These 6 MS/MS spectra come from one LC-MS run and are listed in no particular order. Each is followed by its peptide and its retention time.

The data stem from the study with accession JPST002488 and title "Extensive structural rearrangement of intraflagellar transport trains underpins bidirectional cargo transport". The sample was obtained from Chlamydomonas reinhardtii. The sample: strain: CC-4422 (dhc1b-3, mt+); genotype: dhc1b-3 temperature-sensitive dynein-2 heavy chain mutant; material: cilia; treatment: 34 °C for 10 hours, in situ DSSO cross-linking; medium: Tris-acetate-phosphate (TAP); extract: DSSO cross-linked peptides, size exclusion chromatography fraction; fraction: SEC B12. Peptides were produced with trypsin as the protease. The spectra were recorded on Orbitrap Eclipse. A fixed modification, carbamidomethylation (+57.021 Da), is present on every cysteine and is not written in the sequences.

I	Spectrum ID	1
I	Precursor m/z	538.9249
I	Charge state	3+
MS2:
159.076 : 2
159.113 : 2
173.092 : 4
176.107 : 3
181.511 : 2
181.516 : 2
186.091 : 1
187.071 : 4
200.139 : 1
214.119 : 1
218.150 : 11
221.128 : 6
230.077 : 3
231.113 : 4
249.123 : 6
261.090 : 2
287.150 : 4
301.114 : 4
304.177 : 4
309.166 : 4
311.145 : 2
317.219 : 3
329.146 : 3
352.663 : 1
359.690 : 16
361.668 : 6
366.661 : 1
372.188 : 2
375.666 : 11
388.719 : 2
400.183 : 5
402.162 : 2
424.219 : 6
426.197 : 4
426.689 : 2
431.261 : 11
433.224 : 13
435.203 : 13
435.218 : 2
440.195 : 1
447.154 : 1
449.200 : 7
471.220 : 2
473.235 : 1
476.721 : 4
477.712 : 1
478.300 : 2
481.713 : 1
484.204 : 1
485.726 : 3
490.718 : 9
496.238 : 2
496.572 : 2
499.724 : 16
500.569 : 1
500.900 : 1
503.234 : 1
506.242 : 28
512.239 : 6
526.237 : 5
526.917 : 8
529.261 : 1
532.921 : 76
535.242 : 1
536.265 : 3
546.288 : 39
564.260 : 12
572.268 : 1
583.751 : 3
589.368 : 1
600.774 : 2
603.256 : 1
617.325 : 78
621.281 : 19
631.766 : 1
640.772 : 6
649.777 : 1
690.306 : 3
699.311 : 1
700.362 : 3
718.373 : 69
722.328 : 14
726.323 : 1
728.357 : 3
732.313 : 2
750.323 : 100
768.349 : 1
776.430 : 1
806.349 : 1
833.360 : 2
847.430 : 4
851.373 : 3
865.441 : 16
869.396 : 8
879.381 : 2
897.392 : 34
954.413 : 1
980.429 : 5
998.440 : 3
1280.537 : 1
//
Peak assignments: 218.150 = y(2) +AK; 317.219 = y(3) +V; 159.113 = y(3) 2+; 431.261 = y(4) +N; 546.288 = y(5) +D; 617.325 = y(6) +A; 309.166 = y(6) 2+; 718.373 = y(7) +T; 359.690 = y(7) 2+; 865.441 = y(8) +F; 433.224 = y(8) 2+; 304.177 = b(2) +FR; 435.218 = b(3) +M; 564.260 = b(4) +E; 621.281 = b(5) +G; 311.145 = b(5) 2+; 750.323 = b(6) +E; 375.666 = b(6) 2+; 897.392 = b(7) +F; 449.200 = b(7) 2+; 998.440 = b(8) +T; 499.724 = b(8) 2+; 535.242 = b(9) 2+ +A; 649.777 = b(11) 2+ +DN; 699.311 = b(12) 2+ +V; 200.139 = y(2)-H2O; 529.261 = y(5)-NH3; 700.362 = y(7)-H2O; 847.430 = y(8)-H2O; 424.219 = y(8)-H2O 2+; 287.150 = b(2)-NH3; 732.313 = b(6)-H2O; 366.661 = b(6)-H2O 2+; 879.381 = b(7)-H2O; 440.195 = b(7)-H2O 2+; 980.429 = b(8)-H2O; 490.718 = b(8)-H2O 2+; 526.237 = b(9)-H2O 2+; 583.751 = b(10)-H2O 2+; 1280.537 = b(11)-H2O; 640.772 = b(11)-H2O 2+; 690.306 = b(12)-H2O 2+; 726.323 = b(13)-NH3 2+; 536.265 = a(4); 722.328 = a(6); 869.396 = a(7); 532.921 = p-H2O 3+; 159.076 = int(EG-CO); 173.092 = int(TA); 187.071 = int(EG); 214.119 = int(NV); 221.128 = int(FT-CO); 230.077 = int(DN); 231.113 = int(FT-H2O); 249.123 = int(FT); 261.090 = int(ME); 301.114 = int(ADN); 329.146 = int(DNV); 400.183 = int(ADNV); 402.162 = int(TADN); 447.154 = int(MEGE)
Sequence: FRMEGEFTADNVAK
Confidence: almost certain
Elution time: 42.1 minutes

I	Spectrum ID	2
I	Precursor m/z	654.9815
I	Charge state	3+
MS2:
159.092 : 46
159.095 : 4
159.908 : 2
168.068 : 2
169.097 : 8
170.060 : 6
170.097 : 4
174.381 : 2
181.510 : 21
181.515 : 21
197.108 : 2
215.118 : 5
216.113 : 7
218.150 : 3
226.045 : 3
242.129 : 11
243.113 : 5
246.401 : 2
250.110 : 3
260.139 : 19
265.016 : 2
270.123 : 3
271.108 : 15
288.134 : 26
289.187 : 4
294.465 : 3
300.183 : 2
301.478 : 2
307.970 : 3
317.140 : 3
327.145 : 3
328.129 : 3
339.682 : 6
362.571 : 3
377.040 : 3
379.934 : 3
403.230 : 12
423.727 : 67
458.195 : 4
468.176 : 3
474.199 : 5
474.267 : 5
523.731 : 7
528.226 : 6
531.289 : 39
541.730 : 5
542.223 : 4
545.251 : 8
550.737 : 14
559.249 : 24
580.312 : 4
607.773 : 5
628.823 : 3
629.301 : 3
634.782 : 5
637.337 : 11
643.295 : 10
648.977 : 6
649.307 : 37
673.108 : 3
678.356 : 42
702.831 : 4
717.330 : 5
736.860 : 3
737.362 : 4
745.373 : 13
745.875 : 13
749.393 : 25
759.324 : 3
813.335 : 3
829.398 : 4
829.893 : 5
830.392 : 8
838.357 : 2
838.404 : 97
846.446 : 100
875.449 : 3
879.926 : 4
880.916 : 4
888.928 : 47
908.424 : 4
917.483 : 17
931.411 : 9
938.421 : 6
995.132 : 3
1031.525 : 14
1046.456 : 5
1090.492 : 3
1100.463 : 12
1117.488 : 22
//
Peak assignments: 218.150 = y(2) +AK; 289.187 = y(3) +A; 403.230 = y(5) +GG; 474.267 = y(6) +A; 531.289 = y(7) +G; 678.356 = y(8) +F; 339.682 = y(8) 2+; 749.393 = y(9) +A; 846.446 = y(10) +P; 423.727 = y(10) 2+; 917.483 = y(11) +A; 1031.525 = y(12) +N; 580.312 = y(13) 2+ +K; 637.337 = y(14) 2+ +N; 745.373 = y(16) 2+ +SE; 838.404 = y(18) 2+ +GE; 888.928 = y(19) 2+ +T; 288.134 = b(2) +WT; 474.199 = b(4) +GE; 1046.456 = b(9); 523.731 = b(9) 2+; 1117.488 = b(10) +A; 559.249 = b(10) 2+; 607.773 = b(11) 2+ +P; 643.295 = b(12) 2+ +A; 628.823 = y(14)-NH3 2+; 736.860 = y(16)-NH3 2+; 829.398 = y(18)-H2O 2+; 829.893 = y(18)-NH3 2+; 879.926 = y(19)-H2O 2+; 270.123 = b(2)-H2O; 327.145 = b(3)-H2O; 458.195 = b(8)-NH3 2+; 1100.463 = b(10)-NH3; 550.737 = b(10)-NH3 2+; 634.782 = b(12)-NH3 2+; 260.139 = a(2); 648.977 = p-H2O 3+; 649.307 = p-NH3 3+; 169.097 = int(AP); 159.092 = immonium W; 737.362 = y(16)-NH3 2+ isotope; 745.875 = y(16) 2+ isotope; 830.392 = y(18)-NH3 2+ isotope
Sequence: WTGESENKNAPAFGAGGAAK
Confidence: almost certain
Elution time: 31.5 minutes

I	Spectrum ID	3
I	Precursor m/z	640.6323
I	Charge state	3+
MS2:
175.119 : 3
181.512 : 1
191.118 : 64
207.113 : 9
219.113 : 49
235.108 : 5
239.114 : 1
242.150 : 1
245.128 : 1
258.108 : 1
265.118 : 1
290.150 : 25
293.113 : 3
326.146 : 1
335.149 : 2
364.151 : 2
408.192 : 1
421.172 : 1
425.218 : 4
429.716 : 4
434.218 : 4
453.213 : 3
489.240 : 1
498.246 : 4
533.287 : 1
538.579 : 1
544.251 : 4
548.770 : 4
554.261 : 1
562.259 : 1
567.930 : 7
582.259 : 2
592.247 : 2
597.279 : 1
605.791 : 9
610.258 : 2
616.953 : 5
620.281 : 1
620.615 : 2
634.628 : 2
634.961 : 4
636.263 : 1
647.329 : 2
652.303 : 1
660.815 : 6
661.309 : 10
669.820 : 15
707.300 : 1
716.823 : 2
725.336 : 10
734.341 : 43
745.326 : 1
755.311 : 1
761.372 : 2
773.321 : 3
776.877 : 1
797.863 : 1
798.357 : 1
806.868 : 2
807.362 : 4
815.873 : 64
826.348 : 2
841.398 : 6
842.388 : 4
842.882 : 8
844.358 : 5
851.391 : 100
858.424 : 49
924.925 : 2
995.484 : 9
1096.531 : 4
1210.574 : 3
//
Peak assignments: 175.119 = y(1) +R; 335.149 = y(2) +C; 434.218 = y(3) +V; 533.287 = y(4) +V; 647.329 = y(5) +N; 761.372 = y(6) +N; 858.424 = y(7) +P; 429.716 = y(7) 2+; 995.484 = y(8) +H; 498.246 = y(8) 2+; 1096.531 = y(9) +T; 548.770 = y(9) 2+; 1210.574 = y(10) +N; 605.791 = y(10) 2+; 669.820 = y(11) 2+ +Q; 734.341 = y(12) 2+ +E; 815.873 = y(13) 2+ +Y; 544.251 = y(13) 3+; 851.391 = y(14) 2+ +A; 567.930 = y(14) 3+; 924.925 = y(15) 2+ +F; 616.953 = y(15) 3+; 219.113 = b(2) +AF; 290.150 = b(3) +A; 453.213 = b(4) +Y; 582.259 = b(5) +E; 841.398 = y(7)-NH3; 597.279 = y(10)-NH3 2+; 660.815 = y(11)-H2O 2+; 661.309 = y(11)-NH3 2+; 725.336 = y(12)-H2O 2+; 806.868 = y(13)-H2O 2+; 807.362 = y(13)-NH3 2+; 842.388 = y(14)-H2O 2+; 842.882 = y(14)-NH3 2+; 191.118 = a(2); 425.218 = a(4); 554.261 = a(5); 634.628 = p-H2O 3+; 634.961 = p-NH3 3+; 207.113 = int(AY-CO); 235.108 = int(AY); 239.114 = int(TH); 258.108 = int(EQ); 265.118 = int(YE-CO); 293.113 = int(YE); 326.146 = int(PNN); 364.151 = int(AYE); 421.172 = int(YEQ)
Sequence: AFAYEQNTHPNNVVCR
Confidence: almost certain
Elution time: 33.5 minutes

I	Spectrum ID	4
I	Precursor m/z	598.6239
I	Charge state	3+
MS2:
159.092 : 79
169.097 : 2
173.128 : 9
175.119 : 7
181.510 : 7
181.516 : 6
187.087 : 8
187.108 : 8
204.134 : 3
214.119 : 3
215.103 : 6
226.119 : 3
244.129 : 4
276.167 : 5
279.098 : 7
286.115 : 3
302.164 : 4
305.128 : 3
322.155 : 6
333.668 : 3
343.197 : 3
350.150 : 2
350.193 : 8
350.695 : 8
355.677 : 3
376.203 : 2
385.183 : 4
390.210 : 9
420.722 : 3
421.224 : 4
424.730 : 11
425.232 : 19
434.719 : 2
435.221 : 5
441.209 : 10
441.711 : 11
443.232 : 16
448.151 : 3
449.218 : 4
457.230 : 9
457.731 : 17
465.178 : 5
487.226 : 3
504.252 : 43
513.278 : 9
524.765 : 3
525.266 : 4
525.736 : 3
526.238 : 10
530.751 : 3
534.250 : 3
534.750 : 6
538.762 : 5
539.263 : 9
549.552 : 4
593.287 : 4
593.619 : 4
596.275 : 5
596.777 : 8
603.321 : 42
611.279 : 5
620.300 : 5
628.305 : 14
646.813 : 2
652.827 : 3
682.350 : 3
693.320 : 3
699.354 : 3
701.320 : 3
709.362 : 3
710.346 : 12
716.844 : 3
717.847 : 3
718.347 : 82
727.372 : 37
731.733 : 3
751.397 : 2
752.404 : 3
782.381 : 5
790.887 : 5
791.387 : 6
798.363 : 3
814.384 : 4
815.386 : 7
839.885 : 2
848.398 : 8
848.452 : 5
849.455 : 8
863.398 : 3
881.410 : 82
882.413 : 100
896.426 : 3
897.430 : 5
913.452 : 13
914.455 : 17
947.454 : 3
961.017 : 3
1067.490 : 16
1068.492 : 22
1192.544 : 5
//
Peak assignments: 175.119 = y(1) +R; 276.167 = y(2) +T; 390.210 = y(3) +N; 504.252 = y(4) +N; 603.321 = y(5) +V; 302.164 = y(5) 2+; 718.347 = y(6) +D; 881.410 = y(7) +Y; 441.209 = y(7) 2+; 1067.490 = y(8) +W; 534.250 = y(8) 2+; 215.103 = b(2) +VD; 343.197 = b(3) +K; 628.305 = b(6) +NGN; 727.372 = b(7) +V; 913.452 = b(8) +W; 457.230 = b(8) 2+; 538.762 = b(9) 2+ +Y; 596.275 = b(10) 2+ +D; 487.226 = y(4)-NH3; 701.320 = y(6)-NH3; 863.398 = y(7)-H2O; 525.736 = y(8)-NH3 2+; 611.279 = b(6)-NH3; 709.362 = b(7)-H2O; 710.346 = b(7)-NH3; 355.677 = b(7)-NH3 2+; 896.426 = b(8)-NH3; 187.108 = a(2); 897.430 = p 2+; 214.119 = int(NV); 244.129 = int(DK); 279.098 = int(YD); 286.115 = int(NGN); 322.155 = int(WY-CO); 350.150 = int(WY); 385.183 = int(NGNV); 449.218 = int(VWY); 465.178 = int(WYD); 159.092 = immonium W; 441.711 = y(7) 2+ isotope
Sequence: VDKNGNVWYDVNNTR
Confidence: almost certain
Elution time: 38.9 minutes

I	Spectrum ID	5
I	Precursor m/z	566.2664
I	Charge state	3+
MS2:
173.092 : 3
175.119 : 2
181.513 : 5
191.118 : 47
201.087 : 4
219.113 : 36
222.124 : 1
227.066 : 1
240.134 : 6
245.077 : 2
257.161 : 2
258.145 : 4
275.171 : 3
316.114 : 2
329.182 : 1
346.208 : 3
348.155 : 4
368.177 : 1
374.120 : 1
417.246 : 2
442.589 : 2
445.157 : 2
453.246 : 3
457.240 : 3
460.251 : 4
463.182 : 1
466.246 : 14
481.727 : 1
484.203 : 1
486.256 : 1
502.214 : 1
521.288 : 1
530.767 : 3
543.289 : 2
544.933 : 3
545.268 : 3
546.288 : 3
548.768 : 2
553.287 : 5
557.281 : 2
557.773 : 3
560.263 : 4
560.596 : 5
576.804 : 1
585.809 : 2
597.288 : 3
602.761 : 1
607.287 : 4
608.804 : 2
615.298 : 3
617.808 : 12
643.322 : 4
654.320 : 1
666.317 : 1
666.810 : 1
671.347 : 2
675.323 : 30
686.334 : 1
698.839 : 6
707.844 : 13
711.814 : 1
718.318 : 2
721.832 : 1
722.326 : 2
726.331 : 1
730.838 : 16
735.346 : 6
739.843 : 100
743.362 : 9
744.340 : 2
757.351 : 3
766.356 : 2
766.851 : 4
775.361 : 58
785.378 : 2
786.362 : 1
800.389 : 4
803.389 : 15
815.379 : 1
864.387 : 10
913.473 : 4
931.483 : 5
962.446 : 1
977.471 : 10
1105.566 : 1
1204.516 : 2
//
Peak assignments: 275.171 = y(2) +QK; 346.208 = y(3) +A; 460.251 = y(4) +N; 607.287 = y(5) +M[Oxidation]; 735.346 = y(6) +Q; 368.177 = y(6) 2+; 864.387 = y(7) +E; 977.471 = y(8) +L; 1105.566 = y(9) +K; 553.287 = y(9) 2+; 617.808 = y(10) 2+ +E; 675.323 = y(11) 2+ +D; 739.843 = y(12) 2+ +E; 775.361 = y(13) 2+ +A; 219.113 = b(2) +FA; 348.155 = b(3) +E; 463.182 = b(4) +D; 962.446 = b(8); 481.727 = b(8) 2+; 711.814 = b(12) 2+; 257.161 = y(2)-H2O; 258.145 = y(2)-NH3; 329.182 = y(3)-NH3; 543.289 = y(5)-CH4SO; 671.347 = y(6)-CH4SO; 718.318 = y(6)-NH3; 800.389 = y(7)-CH4SO; 913.473 = y(8)-CH4SO; 521.288 = y(9)-CH4SO 2+; 585.809 = y(10)-CH4SO 2+; 608.804 = y(10)-H2O 2+; 643.322 = y(11)-CH4SO 2+; 666.317 = y(11)-H2O 2+; 666.810 = y(11)-NH3 2+; 707.844 = y(12)-CH4SO 2+; 730.838 = y(12)-H2O 2+; 743.362 = y(13)-CH4SO 2+; 766.356 = y(13)-H2O 2+; 191.118 = a(2); 544.933 = p-CH4SO 3+; 560.263 = p-H2O 3+; 560.596 = p-NH3 3+; 173.092 = int(AE-CO); 201.087 = int(AE); 227.066 = int(ED-H2O); 245.077 = int(ED); 316.114 = int(AED); 374.120 = int(EDE); 445.157 = int(AEDE); 486.256 = int(DEKL); 502.214 = int(EDEK); 545.268 = p-CH4SO 3+ isotope
Sequence: FAEDEKLEQM[Oxidation]NAQK
Confidence: almost certain
Elution time: 25.8 minutes

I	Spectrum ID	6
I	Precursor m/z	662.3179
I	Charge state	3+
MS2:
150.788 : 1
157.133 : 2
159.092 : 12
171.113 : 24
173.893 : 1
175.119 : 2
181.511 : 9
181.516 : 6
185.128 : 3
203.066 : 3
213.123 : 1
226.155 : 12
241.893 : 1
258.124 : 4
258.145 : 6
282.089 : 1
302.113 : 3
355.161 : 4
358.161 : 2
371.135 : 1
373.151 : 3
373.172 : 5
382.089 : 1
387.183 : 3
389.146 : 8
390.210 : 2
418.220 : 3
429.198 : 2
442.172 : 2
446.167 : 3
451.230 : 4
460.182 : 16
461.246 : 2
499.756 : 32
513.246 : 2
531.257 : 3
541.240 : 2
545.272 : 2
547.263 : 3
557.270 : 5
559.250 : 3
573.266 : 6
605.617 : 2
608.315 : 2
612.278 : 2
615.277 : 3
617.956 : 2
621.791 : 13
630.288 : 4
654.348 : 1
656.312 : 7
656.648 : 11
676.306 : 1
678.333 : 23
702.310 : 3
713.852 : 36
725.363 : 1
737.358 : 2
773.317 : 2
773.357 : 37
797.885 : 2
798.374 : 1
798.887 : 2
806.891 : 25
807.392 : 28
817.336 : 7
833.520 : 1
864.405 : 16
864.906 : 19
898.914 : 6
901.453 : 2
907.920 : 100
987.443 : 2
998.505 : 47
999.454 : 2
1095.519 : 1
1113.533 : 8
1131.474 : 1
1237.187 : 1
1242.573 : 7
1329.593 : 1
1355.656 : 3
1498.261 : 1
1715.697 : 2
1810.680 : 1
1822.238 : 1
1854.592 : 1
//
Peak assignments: 175.119 = y(1) +R; 418.220 = y(3) +GW; 547.263 = y(4) +E; 676.306 = y(5) +E; 773.357 = y(6) +P; 387.183 = y(6) 2+; 901.453 = y(7) +K; 451.230 = y(7) 2+; 998.505 = y(8) +P; 499.756 = y(8) 2+; 1113.533 = y(9) +D; 557.270 = y(9) 2+; 1242.573 = y(10) +E; 621.791 = y(10) 2+; 1355.656 = y(11) +L; 678.333 = y(11) 2+; 713.852 = y(12) 2+ +A; 806.891 = y(13) 2+ +W; 864.405 = y(14) 2+ +D; 907.920 = y(15) 2+ +S; 605.617 = y(15) 3+; 171.113 = b(2) +GI; 258.145 = b(3) +S; 373.172 = b(4) +D; 559.250 = b(5) +W; 630.288 = b(6) +A; 987.443 = b(9) +LED; 1095.519 = y(9)-H2O; 797.885 = y(13)-H2O 2+; 798.374 = y(13)-NH3 2+; 898.914 = y(15)-H2O 2+; 355.161 = b(4)-H2O; 541.240 = b(5)-H2O; 612.278 = b(6)-H2O; 725.363 = b(7)-H2O; 531.257 = a(5); 656.312 = p-H2O 3+; 656.648 = p-NH3 3+; 157.133 = int(AL-CO); 185.128 = int(AL); 203.066 = int(SD); 226.155 = int(PK); 258.124 = int(WA); 302.113 = int(DW); 358.161 = int(LED); 371.135 = int(SDW-H2O); 373.151 = int(DWA); 389.146 = int(SDW); 429.198 = int(ALED); 460.182 = int(SDWA); 159.092 = immonium W; 807.392 = y(13) 2+ isotope; 864.906 = y(14) 2+ isotope
Sequence: GISDWALEDPKPEEGWR
Confidence: almost certain
Elution time: 58.6 minutes